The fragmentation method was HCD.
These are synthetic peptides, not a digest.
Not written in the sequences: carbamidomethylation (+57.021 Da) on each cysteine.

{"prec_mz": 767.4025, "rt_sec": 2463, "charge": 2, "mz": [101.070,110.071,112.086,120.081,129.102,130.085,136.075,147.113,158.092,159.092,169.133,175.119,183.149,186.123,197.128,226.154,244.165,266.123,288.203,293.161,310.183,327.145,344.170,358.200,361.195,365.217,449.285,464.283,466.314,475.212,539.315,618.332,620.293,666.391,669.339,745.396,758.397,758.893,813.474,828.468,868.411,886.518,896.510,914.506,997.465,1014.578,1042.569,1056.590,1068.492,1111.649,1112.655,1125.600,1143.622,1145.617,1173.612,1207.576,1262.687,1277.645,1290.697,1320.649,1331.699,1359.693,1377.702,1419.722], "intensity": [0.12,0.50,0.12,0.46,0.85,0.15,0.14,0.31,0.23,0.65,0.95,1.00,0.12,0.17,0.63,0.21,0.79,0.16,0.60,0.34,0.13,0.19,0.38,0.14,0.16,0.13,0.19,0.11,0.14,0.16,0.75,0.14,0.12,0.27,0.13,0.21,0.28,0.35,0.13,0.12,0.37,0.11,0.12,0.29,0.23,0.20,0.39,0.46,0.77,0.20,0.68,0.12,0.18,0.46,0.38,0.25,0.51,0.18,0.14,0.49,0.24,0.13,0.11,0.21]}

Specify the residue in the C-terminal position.
Arginine (R).

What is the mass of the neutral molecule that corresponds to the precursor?
Evaluating 2 × (m/z − 1.00728) gives 1532.790 Da.

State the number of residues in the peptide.
12 residues long.

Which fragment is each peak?
175.119 y1 +R | 361.195 y2 +W | 620.293 y4 +QM | 868.411 y6 +FT | 997.465 y7 +E | 1068.492 y8 +A | 669.339 y10²⁺ +LR | 197.128 b2 +PV | 466.314 b4 +LR | 666.391 b6 +AE | 813.474 b7 +F | 914.506 b8 +T | 1042.569 b9 +Q | 1173.612 b10 +M | 1359.693 b11 +W | 158.092 y1-NH3 | 344.170 y2-NH3 | 475.212 y3-NH3 | 1207.576 y9-NH3 | 1320.649 y10-NH3 | 1419.722 y11-NH3 | 449.285 b4-NH3 | 896.510 b8-H2O | 169.133 a2 | 886.518 a8 | 1014.578 a9 | 1145.617 a10 | 1331.699 a11 | 758.397 parent-H2O²⁺ | 758.893 parent-NH3²⁺ | 101.070 Q immonium | 112.086 R-NH3 immonium | 120.081 F immonium | 159.092 W immonium

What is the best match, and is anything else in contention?
* PVLRAEFTQMWR	0.99

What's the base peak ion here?
What appears at m/z 175.119 is y1, namely the last residue (R), charge 1+.